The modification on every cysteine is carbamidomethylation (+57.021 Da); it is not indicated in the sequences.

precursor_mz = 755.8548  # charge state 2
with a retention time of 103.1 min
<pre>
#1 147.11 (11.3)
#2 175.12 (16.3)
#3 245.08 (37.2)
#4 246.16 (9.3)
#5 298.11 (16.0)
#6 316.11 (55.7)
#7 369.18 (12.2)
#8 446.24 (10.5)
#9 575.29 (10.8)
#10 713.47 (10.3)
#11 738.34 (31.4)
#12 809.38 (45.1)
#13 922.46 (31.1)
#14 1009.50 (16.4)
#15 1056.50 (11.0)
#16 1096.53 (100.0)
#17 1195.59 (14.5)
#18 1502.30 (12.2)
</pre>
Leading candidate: EDAVSSLAYEAEAR 99%
Modifications: none
Error: +0.2 ppm
Explained intensity: 87%
Bonds covered: 11 of 13
Precursor neutral mass: 1509.695 Da
Peaks accounted for:
175.12	y1 +R
246.16	y2 +A
446.24	y4 +AE
575.29	y5 +E
738.34	y6 +Y
809.38	y7 +A
922.46	y8 +L
1009.50	y9 +S
1096.53	y10 +S
1195.59	y11 +V
245.08	b2 +ED
316.11	b3 +A
298.11	b3-H2O

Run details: Proteolysis was carried out with trypsin. MS used: Q Exactive.